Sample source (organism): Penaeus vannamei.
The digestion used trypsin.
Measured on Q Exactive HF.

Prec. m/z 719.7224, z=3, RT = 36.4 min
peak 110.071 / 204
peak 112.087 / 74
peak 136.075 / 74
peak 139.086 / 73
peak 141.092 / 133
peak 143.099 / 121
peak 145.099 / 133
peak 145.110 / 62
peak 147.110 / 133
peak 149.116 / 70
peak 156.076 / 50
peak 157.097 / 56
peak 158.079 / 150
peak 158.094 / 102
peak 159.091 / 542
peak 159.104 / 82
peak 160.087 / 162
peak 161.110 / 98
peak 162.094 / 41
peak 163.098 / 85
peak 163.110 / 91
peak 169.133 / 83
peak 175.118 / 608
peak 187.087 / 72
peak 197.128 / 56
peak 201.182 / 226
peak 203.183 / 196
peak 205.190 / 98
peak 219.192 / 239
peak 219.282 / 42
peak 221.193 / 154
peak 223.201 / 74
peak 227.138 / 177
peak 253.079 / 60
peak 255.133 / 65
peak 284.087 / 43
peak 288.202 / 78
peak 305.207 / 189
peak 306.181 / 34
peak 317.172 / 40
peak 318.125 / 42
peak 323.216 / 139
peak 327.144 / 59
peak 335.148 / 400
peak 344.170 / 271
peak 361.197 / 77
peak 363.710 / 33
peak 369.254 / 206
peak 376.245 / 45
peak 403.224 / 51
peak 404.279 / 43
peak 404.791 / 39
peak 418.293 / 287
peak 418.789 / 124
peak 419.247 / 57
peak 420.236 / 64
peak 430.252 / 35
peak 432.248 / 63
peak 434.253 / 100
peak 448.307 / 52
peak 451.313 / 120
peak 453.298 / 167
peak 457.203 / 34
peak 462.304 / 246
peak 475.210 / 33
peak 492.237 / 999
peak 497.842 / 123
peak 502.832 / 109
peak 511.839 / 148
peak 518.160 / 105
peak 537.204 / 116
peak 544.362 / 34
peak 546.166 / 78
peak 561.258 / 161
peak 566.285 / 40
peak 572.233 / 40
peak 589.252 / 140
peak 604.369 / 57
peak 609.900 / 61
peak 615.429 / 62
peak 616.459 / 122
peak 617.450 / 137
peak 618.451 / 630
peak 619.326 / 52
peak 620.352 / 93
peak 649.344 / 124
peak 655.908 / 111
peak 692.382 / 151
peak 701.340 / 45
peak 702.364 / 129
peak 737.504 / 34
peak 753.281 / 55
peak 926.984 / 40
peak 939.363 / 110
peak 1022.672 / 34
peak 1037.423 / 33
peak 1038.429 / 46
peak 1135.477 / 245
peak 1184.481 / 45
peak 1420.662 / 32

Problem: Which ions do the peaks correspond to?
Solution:
- 112.087: imm R-NH3
- 158.094: y1-NH3
- 159.091: imm W
- 175.118: y1
- 305.207: cleaved tag
- 318.125: y2-NH3
- 335.148: y2
- 369.254: b1(2+)
- 418.789: b2(2+)
- 453.298: b3-H2O(2+)
- 462.304: b3(2+)
- 502.832: b4-H2O(2+)
- 511.839: b4(2+)
- 537.204: y4
- 609.900: b6(2+)
- 737.504: b1
- 753.281: y6
- 939.363: y7
- 1022.672: b4
- 1038.429: y8
- 1135.477: y9
- 1420.662: y12

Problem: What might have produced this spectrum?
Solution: (itraq8)-K(itraq8)VSVPVWTDSDC(cam)R
Posterior probability: 99%

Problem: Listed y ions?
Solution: y1, y2, y4, y6, y7, y8, y9 and y12.

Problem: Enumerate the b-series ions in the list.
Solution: b1, b2, b3, b4 and b6.

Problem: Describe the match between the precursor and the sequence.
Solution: From the calculated m/z, 719.7243, an error of -2.6 ppm follows.

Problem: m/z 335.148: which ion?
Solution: m/z 335.148 is y2: the last 2 residues (CR), charge 1+.